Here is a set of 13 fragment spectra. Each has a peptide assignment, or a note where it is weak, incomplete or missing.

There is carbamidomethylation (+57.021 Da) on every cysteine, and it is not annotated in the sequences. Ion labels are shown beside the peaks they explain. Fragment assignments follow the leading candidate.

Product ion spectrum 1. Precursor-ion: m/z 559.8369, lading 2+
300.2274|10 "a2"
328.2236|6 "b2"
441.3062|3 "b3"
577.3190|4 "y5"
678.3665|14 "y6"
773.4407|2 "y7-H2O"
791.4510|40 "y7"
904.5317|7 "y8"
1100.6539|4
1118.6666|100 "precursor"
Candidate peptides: {"K[hydroxyisobutyryl]IITSTLEK": "90%"}

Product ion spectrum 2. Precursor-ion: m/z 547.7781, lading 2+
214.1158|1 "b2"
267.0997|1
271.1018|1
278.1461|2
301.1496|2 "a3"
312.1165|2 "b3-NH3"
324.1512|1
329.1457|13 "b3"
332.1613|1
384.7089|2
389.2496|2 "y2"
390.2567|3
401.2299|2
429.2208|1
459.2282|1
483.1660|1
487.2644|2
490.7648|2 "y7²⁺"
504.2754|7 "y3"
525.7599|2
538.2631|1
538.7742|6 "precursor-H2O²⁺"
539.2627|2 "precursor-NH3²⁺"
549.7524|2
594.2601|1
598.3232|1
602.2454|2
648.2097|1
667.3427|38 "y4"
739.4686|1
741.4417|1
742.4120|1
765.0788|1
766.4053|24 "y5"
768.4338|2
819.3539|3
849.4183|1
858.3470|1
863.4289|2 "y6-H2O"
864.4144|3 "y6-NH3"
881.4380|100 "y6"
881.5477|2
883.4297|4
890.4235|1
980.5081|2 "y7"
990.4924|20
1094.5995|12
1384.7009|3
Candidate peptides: {"NVDVYDK[hydroxyisobutyryl]R": "90%"}

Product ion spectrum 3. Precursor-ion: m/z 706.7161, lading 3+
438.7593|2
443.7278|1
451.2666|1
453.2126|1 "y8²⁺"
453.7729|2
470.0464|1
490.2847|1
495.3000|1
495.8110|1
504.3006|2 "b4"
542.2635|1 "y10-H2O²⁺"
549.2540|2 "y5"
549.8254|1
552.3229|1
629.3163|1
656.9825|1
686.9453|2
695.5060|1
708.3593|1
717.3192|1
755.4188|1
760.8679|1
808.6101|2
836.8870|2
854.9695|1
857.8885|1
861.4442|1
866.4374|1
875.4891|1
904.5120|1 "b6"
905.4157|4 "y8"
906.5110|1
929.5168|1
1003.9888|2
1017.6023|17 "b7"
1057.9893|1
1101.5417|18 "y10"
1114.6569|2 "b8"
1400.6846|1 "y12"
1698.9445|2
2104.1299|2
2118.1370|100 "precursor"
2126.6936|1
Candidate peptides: {"RHPLK[hydroxyisobutyryl]WLPVQDLGTEDK": "40%"}

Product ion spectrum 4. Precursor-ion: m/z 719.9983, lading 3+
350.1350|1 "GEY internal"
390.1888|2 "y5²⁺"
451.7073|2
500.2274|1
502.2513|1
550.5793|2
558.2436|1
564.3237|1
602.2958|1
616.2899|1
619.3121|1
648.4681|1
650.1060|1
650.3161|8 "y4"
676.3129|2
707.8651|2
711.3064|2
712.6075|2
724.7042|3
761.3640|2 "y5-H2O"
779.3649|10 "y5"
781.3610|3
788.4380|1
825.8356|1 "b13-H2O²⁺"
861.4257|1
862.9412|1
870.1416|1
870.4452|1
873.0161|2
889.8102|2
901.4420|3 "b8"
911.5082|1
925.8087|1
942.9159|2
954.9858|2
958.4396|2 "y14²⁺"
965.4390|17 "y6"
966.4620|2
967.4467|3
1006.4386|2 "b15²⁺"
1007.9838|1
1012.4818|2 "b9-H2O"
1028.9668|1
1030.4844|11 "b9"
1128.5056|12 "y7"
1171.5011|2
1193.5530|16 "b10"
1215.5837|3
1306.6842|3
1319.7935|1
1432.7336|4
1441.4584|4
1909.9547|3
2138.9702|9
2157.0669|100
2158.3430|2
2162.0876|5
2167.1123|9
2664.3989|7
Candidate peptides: {"ELTHIYSGEYWECK[hydroxyisobutyryl]EK": "35%"}

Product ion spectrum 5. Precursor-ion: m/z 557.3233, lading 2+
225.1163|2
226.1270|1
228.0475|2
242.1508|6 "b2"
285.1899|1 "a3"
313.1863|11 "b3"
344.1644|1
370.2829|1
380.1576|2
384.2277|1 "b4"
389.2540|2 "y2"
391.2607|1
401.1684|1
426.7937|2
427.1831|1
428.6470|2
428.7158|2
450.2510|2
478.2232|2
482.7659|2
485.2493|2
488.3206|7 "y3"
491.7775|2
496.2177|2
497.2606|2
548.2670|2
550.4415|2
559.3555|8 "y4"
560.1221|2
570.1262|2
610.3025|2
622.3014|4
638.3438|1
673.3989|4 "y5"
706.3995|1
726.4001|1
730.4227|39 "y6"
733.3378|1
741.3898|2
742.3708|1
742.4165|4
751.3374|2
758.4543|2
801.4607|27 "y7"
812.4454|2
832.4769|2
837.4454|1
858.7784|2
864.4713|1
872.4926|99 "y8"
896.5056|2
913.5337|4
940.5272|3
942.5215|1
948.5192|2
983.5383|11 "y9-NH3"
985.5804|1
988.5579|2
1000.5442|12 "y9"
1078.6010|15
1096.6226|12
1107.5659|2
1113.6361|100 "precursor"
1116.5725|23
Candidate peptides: {"LQAAGNAVK[hydroxyisobutyryl]R": "90%"}

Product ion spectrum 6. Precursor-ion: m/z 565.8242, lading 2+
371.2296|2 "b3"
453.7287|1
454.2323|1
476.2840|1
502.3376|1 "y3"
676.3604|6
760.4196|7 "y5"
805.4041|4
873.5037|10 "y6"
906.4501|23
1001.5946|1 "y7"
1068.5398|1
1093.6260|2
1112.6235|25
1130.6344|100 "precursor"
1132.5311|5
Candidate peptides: {"EKLEELK[hydroxyisobutyryl]R": "40%"}

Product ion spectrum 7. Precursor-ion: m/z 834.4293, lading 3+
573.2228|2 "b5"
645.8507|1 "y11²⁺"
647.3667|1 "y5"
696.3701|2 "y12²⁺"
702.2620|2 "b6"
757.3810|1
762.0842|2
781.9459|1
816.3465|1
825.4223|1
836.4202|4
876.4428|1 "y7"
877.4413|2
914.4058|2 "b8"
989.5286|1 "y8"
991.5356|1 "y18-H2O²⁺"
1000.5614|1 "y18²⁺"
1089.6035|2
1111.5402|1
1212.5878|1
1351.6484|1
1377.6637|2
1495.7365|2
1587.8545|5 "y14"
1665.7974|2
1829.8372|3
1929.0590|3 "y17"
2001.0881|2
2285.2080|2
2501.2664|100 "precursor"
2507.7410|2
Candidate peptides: {"GCFHAEIVPVTTTVLNDK[Lactyl]GDKK": "20%", "GCFHAEIVPVTTTVLNDKGDK[Lactyl]K": "20%"}
Too few site-determining ions to place the modification firmly.

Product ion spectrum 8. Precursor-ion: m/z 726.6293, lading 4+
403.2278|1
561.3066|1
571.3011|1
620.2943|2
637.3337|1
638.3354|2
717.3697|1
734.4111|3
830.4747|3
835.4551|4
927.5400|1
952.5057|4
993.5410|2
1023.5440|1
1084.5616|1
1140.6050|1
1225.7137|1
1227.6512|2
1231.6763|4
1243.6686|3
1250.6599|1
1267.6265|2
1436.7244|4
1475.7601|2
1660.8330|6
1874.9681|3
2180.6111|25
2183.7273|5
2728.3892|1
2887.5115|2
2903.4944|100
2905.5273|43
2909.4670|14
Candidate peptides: unidentified

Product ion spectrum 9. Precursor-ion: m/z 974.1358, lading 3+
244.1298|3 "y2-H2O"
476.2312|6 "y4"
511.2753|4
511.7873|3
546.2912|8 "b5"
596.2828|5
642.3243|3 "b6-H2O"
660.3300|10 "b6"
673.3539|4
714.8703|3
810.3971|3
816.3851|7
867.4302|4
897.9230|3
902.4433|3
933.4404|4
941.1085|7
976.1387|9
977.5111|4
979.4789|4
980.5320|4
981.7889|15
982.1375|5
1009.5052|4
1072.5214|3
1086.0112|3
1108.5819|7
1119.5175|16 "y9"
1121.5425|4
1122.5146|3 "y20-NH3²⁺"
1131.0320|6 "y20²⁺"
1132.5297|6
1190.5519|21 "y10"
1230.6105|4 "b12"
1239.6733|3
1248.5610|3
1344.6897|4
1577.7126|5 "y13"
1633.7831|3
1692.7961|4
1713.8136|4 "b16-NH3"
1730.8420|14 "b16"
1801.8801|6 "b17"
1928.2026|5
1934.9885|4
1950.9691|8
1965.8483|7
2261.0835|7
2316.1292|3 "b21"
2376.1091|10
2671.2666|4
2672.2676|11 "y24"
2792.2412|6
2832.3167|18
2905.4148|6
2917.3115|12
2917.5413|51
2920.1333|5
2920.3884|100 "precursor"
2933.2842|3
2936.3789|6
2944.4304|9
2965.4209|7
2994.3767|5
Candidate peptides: {"TFPTVNPSTGEVICQVAEGNK[hydroxyisobutyryl]EDVDK": "40%"}

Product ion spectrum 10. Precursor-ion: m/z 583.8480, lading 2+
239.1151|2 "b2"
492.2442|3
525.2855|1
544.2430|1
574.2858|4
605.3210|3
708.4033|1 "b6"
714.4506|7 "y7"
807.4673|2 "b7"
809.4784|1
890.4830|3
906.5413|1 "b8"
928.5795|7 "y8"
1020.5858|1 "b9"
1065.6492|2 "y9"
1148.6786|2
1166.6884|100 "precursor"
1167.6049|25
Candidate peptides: {"THK[hydroxyisobutyryl]AIAVVNK": "40%"}

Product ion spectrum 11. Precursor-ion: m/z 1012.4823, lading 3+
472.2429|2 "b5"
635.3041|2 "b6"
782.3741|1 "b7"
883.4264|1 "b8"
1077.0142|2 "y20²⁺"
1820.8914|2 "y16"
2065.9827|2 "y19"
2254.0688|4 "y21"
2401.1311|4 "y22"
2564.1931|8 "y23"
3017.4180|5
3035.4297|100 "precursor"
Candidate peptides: {"ESAAIYFTSGTSGPPK[Lactyl]MAEHSHCSLGIK": "30%"}

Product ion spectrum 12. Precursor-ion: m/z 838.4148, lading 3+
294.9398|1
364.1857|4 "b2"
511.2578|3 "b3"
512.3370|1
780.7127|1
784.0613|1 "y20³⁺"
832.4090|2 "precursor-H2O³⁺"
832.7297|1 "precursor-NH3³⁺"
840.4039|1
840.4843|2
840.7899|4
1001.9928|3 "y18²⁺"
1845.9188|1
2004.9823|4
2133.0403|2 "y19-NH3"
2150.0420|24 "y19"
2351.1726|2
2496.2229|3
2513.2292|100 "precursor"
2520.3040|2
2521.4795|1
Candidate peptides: {"YK[Lactyl]FGTCTGILTSLEEHSEQLK": "40%"}

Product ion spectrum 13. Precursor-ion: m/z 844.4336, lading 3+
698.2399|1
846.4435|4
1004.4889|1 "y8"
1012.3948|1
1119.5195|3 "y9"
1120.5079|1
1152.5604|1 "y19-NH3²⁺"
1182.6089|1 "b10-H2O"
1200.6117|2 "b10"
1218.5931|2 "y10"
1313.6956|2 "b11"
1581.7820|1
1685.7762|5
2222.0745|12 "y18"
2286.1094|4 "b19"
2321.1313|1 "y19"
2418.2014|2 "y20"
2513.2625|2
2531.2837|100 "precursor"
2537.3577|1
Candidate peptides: {"IPVPEDK[hydroxyisobutyryl]YTALVDQEEKEDVK": "25%"}

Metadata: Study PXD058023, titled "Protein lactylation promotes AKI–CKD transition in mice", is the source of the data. Source species: Mus musculus. The sample was digested using trypsin. The mass spectrometer used for acquisition was timsTOF Pro. Charge deconvolution was applied to those fragments whose charge was readable.